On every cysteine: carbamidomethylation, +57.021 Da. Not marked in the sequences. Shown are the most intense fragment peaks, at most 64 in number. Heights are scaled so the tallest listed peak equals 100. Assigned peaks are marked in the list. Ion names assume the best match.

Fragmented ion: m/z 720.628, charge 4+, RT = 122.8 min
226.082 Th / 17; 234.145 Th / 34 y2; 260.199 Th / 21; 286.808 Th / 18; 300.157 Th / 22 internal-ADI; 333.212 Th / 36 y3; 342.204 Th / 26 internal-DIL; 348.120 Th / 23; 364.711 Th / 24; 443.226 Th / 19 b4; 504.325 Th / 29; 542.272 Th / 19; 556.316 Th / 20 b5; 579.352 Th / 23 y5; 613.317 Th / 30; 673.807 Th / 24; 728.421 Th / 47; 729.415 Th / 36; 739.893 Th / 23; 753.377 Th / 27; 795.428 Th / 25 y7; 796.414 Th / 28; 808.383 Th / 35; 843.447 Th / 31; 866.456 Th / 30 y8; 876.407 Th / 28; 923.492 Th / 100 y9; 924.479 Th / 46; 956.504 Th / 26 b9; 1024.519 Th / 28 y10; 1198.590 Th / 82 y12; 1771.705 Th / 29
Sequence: SLNQLESALAEADILISSTGASEFVVSK, probable
Mods: none
Elemental formula: C125H207N31O46
Calculated mass: 2878.4811 Da
Share of listed intensity explained: 47%
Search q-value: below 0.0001
Protein: Glutamyl-tRNA reductase (hemA, P16618)
Protein positions: 232-259
Organism: Bacillus subtilis
Measured neutral mass: 2878.483 Da
Order not fixed by the main ion series: S1-Q4, E6-L9, A10-I16, S22-E23, F24-V25, S27-K28

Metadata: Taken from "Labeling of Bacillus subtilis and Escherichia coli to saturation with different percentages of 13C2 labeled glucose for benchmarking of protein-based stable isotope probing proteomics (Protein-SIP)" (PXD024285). Organisms in this study: Escherichia coli and Bacillus subtilis subsp. subtilis 6051-HGW. The digesting enzyme was trypsin. The measurements used Q Exactive Plus as the mass spectrometer and HCD for fragmentation.